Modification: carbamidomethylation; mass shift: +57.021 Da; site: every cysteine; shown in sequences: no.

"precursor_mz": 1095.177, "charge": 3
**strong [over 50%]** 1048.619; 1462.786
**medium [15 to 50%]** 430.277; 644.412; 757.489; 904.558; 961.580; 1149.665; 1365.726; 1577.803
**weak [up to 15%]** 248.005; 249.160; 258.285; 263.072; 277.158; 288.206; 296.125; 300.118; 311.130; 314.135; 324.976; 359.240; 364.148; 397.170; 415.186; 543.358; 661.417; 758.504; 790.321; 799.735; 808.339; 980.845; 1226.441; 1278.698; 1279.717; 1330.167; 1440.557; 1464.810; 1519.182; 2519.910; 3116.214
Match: LYSEEDASM(ox)DSLTTFDPSETSGFITIAAIR
P(correct): 0.99
Mods: oxidation on M9
Theoretical neutral mass: 3282.5126 Da
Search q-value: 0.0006
From protein: Argininosuccinate synthase (BJF96_g8571, A0A2J8D106)
Order not fixed by the main ion series: L1-Y2, S3-A7, S8-F15, I29-R30
Peak assignments:
249.160  a2
277.158  b2
288.206  y2
296.125  internal PSE-H2O
300.118  internal DPS
314.135  internal PSE
359.240  y3
364.148  internal TFD
430.277  y4
543.358  y5
644.412  y6
757.489  y7
790.321  b7-H2O
808.339  b7
904.558  y8
961.580  y9
1048.619  y10
1149.665  y11
1226.441  b11-H2O
1278.698  y12
1365.726  y13
1440.557  b13-H2O
1462.786  y14
1577.803  y15

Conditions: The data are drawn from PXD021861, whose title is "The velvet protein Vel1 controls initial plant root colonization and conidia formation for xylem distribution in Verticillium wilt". The sample under study is from Verticillium dahliae JR2. Peptides were generated by digestion with trypsin. Measurements were performed with Q Exactive HF as the instrument. Processing: isotope clusters collapsed and converted to charge 1; other peaks left as measured.